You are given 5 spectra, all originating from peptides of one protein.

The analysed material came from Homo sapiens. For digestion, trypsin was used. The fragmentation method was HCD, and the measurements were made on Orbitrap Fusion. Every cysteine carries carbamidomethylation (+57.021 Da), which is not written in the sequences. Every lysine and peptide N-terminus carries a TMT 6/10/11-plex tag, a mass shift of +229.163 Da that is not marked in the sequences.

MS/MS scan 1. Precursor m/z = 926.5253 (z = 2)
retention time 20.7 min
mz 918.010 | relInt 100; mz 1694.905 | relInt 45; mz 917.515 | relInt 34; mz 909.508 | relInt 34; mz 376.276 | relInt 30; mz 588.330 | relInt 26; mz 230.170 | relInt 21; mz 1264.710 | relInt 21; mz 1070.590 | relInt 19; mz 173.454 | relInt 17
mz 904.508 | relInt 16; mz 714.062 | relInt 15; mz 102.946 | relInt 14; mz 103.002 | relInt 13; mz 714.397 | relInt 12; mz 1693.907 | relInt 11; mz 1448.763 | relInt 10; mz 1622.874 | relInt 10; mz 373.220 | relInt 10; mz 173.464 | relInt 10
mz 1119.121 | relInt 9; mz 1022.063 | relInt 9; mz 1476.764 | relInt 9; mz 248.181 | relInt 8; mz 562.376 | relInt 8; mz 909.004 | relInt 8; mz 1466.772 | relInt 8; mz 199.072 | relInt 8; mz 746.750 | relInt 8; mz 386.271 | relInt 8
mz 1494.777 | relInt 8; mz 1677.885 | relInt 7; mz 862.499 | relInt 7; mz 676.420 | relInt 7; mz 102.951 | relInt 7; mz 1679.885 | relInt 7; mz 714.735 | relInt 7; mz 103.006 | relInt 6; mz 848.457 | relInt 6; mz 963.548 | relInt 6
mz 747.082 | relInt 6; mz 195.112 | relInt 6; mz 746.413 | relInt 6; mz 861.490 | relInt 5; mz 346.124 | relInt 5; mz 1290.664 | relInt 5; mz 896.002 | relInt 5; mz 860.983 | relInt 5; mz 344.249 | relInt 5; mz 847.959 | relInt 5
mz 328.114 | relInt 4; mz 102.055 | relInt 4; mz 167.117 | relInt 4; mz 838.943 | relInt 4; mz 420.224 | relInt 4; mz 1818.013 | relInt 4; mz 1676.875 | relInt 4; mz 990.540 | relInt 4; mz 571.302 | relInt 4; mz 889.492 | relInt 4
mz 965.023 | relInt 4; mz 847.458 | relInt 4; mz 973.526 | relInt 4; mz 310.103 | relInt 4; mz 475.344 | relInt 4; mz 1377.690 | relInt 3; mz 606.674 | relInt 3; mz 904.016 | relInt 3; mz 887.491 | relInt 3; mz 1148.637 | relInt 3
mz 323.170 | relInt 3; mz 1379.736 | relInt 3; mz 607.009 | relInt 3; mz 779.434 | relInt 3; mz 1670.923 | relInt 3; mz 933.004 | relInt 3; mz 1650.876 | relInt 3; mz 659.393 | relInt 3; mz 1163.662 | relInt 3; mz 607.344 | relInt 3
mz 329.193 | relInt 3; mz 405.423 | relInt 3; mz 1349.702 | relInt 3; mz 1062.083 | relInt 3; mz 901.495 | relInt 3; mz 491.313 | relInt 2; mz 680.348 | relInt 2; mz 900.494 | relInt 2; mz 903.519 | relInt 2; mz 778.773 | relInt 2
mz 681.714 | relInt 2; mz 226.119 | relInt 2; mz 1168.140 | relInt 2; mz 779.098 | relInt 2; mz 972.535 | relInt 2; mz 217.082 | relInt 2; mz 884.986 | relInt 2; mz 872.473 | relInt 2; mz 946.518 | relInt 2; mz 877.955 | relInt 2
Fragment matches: y1 = 376.276, y2 = 475.344, y3 = 562.376, y4 = 676.420, y5 = 862.499, y6 = 963.548, y8 = 1163.662, y9 = 1264.710, y10 = 1379.736, y11 = 1466.772, b1 = 386.271, b3 = 588.330, b6 = 889.492, b7 = 990.540, b9 = 1290.664, b10 = 1377.690, b11 = 1476.764, y4-NH3 = 659.393, y6-NH3 = 946.518, y11-H2O = 1448.763, b3-NH3 = 571.302, b6-NH3 = 872.473, b7-H2O = 972.535, b10-H2O^2+ = 680.348, a10 = 1349.702, prec-H2O^2+ = 917.515, prec-NH3^2+ = 918.010, cleaved tag = 230.170
Interpretation: RSDTSLTWNSVK
Assignment confidence: very likely

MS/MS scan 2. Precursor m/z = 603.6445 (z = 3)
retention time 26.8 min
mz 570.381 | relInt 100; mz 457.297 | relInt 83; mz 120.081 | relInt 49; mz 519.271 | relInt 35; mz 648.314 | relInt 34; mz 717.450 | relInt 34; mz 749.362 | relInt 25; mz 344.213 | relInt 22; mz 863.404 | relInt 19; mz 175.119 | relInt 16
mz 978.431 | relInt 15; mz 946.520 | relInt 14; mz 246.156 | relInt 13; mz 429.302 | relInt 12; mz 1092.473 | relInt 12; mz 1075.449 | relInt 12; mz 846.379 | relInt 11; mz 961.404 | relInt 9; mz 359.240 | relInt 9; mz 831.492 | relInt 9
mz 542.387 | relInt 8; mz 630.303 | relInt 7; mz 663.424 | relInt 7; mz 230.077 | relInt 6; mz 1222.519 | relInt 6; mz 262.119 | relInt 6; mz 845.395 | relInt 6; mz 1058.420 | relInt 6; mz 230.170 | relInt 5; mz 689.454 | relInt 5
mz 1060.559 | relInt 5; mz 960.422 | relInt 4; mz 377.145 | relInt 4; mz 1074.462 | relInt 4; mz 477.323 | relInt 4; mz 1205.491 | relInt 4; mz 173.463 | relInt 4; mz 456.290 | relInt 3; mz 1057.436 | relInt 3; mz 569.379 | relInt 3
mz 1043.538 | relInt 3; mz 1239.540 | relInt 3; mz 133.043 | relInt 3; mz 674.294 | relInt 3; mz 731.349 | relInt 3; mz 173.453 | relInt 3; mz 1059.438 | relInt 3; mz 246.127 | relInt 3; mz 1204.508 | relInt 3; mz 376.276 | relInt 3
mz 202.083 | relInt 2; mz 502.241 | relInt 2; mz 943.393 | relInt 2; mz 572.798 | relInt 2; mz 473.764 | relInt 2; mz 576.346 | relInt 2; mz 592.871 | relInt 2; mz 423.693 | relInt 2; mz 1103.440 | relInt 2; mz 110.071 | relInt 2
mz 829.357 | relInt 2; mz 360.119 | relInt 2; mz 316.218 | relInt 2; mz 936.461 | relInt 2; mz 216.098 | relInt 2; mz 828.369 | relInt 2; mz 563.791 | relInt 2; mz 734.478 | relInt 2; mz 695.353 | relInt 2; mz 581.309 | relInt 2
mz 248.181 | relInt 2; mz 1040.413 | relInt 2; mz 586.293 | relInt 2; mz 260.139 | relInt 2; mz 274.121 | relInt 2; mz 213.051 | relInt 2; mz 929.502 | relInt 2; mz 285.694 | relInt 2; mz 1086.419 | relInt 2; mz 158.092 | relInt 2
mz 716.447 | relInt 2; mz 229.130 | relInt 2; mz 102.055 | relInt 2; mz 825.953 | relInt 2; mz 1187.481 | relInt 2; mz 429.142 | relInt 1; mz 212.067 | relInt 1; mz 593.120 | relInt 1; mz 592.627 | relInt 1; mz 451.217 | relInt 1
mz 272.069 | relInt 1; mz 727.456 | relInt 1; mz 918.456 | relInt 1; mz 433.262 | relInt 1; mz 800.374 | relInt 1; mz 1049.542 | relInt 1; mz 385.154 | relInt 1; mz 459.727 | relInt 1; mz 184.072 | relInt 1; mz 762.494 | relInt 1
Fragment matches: y1 = 175.119, y2 = 246.156, y3 = 359.240, y4 = 519.271, y4^2+ = 260.139, y5 = 648.314, y6 = 749.362, y7 = 863.404, y8 = 978.431, y9 = 1092.473, y10 = 1239.540, b1 = 344.213, b2 = 457.297, b3 = 570.381, b4 = 717.450, b5 = 831.492, b6 = 946.520, b7 = 1060.559, y1-NH3 = 158.092, y2-NH3 = 229.130, y4-NH3 = 502.241, y5-H2O = 630.303, y6-H2O = 731.349, y7-H2O = 845.395, y7-NH3 = 846.379, y7-NH3^2+ = 423.693, y8-H2O = 960.422, y8-NH3 = 961.404, y9-H2O = 1074.462, y9-NH3 = 1075.449, y10-NH3 = 1222.519, b7-NH3 = 1043.538, a1 = 316.218, a2 = 429.302, a3 = 542.387, a4 = 689.454, int ND-CO = 202.083, int NT = 216.098, int ND = 230.077, int CL-CO = 246.127, int FN = 262.119, int CL = 274.121, int FND = 377.145, Imm-E = 102.055, Imm-F = 120.081, Imm-C(cam) = 133.043, cleaved tag = 230.170
Interpretation: NLLFNDNTECLAR
Assignment confidence: near certain

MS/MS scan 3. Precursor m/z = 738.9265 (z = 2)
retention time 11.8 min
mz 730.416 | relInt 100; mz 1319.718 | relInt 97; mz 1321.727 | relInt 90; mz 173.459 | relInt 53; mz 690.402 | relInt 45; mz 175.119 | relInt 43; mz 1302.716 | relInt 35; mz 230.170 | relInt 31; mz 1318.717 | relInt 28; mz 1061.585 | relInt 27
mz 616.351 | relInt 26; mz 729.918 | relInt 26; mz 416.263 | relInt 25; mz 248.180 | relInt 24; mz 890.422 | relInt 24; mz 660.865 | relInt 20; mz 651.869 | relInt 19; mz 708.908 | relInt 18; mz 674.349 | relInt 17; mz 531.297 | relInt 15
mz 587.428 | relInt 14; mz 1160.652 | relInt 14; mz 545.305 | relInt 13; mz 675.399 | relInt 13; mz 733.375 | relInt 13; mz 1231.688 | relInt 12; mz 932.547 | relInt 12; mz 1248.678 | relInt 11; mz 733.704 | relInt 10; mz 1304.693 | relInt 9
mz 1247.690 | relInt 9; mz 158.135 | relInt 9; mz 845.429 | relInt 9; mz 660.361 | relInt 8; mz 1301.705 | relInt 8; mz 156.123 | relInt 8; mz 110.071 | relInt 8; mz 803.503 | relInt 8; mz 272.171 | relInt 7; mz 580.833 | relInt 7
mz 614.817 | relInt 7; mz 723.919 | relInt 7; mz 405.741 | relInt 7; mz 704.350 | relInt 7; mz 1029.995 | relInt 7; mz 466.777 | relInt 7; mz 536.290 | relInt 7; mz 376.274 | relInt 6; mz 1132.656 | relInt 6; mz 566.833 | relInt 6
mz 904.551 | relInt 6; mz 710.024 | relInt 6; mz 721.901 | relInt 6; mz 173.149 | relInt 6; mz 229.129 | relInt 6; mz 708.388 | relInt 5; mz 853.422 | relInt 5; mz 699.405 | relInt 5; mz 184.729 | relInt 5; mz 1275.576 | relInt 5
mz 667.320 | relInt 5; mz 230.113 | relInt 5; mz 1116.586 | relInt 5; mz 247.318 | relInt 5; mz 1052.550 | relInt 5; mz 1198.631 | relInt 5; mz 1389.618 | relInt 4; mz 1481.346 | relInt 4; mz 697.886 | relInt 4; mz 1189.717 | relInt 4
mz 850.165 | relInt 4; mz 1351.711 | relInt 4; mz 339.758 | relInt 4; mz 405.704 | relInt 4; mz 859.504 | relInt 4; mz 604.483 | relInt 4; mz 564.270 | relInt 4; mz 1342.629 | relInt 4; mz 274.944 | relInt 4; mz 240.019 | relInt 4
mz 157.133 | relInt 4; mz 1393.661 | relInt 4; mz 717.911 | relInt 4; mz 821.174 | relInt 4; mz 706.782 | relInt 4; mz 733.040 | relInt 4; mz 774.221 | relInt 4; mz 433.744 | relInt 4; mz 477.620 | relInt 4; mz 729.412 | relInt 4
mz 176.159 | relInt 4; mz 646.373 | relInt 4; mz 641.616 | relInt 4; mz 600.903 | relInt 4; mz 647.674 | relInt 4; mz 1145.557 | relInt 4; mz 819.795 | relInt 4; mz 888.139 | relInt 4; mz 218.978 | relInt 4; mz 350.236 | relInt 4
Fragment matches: y1 = 175.119, y4 = 416.263, y5 = 545.305, y6 = 674.349, y8 = 890.422, b1 = 587.428, b3 = 803.503, b4 = 932.547, b4^2+ = 466.777, b5 = 1061.585, b5^2+ = 531.297, b6 = 1160.652, b6^2+ = 580.833, b7 = 1231.688, b7^2+ = 616.351, b8^2+ = 651.869, y2-NH3 = 229.129, a4 = 904.551, a6 = 1132.656, prec-H2O^2+ = 729.918, prec-NH3^2+ = 730.416, cleaved tag = 230.170
Interpretation: KSEEEVAAR
Assignment confidence: near certain

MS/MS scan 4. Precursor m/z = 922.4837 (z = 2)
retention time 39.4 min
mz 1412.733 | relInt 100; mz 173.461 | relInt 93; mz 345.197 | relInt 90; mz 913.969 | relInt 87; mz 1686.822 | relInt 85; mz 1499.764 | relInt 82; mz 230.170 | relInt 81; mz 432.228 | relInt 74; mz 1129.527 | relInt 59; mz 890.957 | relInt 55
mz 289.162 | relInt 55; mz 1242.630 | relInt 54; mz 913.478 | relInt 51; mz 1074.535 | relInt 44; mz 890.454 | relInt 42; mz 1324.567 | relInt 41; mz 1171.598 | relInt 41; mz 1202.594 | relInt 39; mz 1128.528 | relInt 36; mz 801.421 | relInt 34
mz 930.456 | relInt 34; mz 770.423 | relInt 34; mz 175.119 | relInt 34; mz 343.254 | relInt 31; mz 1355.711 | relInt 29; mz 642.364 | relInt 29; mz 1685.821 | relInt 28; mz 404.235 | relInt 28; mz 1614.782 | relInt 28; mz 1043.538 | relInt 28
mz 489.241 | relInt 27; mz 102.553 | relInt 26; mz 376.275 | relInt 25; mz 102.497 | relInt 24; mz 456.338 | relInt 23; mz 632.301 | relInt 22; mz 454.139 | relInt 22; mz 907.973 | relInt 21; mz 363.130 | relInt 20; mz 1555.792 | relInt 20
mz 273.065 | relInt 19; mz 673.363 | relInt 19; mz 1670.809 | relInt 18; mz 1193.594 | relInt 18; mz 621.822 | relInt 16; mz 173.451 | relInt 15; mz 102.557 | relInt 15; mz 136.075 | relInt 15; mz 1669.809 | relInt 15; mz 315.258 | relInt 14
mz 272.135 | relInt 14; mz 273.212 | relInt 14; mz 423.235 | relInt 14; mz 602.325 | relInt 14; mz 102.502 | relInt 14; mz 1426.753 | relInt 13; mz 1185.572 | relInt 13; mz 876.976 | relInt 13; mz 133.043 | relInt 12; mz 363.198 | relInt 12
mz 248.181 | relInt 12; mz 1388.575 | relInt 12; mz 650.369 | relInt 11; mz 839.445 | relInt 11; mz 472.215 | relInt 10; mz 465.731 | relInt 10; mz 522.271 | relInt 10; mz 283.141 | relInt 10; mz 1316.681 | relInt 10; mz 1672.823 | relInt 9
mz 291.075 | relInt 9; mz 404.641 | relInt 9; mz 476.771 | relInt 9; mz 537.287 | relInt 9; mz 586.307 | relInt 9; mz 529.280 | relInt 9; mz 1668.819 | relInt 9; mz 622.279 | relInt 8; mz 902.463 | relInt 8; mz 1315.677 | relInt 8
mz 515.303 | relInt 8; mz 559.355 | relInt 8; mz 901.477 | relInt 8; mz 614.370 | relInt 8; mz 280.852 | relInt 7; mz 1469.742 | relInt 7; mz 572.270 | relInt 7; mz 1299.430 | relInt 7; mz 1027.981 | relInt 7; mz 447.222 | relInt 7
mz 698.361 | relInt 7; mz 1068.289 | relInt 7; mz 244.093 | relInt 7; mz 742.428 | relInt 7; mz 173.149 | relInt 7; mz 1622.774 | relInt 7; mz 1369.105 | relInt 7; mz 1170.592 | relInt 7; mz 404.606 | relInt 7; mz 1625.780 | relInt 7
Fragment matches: y1 = 175.119, y2 = 289.162, y4 = 489.241, y5 = 602.325, y6 = 673.363, y7 = 801.421, y9 = 1074.535, y10 = 1202.594, y11 = 1315.677, y12 = 1412.733, y13 = 1499.764, b1 = 345.197, b2 = 432.228, b3 = 529.280, b4 = 642.364, b5 = 770.423, b6 = 930.456, b7 = 1043.538, b8 = 1171.598, b9 = 1242.630, b10 = 1355.711, b11 = 1426.753, b12 = 1555.792, y2-NH3 = 272.135, y4-NH3 = 472.215, y10-NH3 = 1185.572, y12-NH3^2+ = 698.361, a2 = 404.235, a4 = 614.370, a5 = 742.428, a6 = 902.463, prec-H2O^2+ = 913.478, prec-NH3^2+ = 913.969, int EN = 244.093, Imm-C(cam) = 133.043, cleaved tag = 230.170, y11 M+1 = 1316.681
Interpretation: DSPIQCIQAIAENR
Assignment confidence: near certain

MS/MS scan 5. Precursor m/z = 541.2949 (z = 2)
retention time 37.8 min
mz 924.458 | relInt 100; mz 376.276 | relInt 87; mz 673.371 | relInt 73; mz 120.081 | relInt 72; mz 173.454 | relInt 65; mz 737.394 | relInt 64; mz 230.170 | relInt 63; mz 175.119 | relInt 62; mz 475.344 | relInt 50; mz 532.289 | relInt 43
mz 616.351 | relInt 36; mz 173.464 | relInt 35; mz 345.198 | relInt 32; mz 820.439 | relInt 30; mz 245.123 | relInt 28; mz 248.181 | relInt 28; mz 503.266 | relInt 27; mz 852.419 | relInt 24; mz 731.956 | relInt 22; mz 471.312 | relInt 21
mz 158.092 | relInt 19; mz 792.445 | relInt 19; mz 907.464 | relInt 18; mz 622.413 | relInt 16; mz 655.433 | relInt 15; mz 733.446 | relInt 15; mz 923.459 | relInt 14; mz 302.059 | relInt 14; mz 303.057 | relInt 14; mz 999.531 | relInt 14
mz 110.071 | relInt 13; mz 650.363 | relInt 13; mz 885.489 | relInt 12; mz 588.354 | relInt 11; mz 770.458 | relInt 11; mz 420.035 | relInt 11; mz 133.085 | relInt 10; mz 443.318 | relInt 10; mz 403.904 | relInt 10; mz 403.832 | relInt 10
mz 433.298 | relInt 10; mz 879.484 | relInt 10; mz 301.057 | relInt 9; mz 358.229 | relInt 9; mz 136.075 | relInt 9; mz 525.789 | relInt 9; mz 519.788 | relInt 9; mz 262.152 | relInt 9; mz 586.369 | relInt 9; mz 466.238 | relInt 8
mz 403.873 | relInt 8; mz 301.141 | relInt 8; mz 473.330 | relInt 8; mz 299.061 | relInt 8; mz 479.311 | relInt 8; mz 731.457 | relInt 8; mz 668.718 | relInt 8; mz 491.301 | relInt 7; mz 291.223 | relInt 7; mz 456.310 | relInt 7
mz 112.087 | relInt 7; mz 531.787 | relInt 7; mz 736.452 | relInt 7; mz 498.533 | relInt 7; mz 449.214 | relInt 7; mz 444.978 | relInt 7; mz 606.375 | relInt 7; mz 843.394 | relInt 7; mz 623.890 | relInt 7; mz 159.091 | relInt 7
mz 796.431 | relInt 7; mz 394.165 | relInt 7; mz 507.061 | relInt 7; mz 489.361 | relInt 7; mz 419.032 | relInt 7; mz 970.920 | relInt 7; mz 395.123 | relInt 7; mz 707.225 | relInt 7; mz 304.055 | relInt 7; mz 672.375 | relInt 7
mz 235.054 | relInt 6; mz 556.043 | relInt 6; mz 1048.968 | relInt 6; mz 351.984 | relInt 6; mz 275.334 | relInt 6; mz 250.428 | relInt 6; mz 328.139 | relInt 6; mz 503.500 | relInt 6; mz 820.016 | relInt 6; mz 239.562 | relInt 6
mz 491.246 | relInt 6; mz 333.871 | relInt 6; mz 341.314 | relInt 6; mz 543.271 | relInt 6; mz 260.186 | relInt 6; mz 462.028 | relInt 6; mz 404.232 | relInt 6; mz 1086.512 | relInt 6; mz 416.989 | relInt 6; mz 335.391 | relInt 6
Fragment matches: y1 = 175.119, y2 = 262.152, y4 = 466.238, y6 = 650.363, y7 = 737.394, b1 = 345.198, b3 = 503.266, b4 = 616.351, b5 = 673.371, b6 = 820.439, b7 = 907.464, y1-NH3 = 158.092, y2-NH3 = 245.123, y4-NH3 = 449.214, a2 = 404.232, a4 = 588.354, a6 = 792.445, prec-H2O^2+ = 532.289, Imm-R-NH3 = 112.087, Imm-F = 120.081, cleaved tag = 230.170
Interpretation: DSAIGFSR
Assignment confidence: near certain

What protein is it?
Lactotransferrin (LTF, P02788).

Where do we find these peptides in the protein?
DSPIQCIQAIAENR (59-72), DSAIGFSR (321-328), KSEEEVAAR (352-360), RSDTSLTWNSVK (462-473), NLLFNDNTECLAR (659-671).

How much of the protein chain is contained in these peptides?
They cover 8% of the protein, 56 of its 710 residues.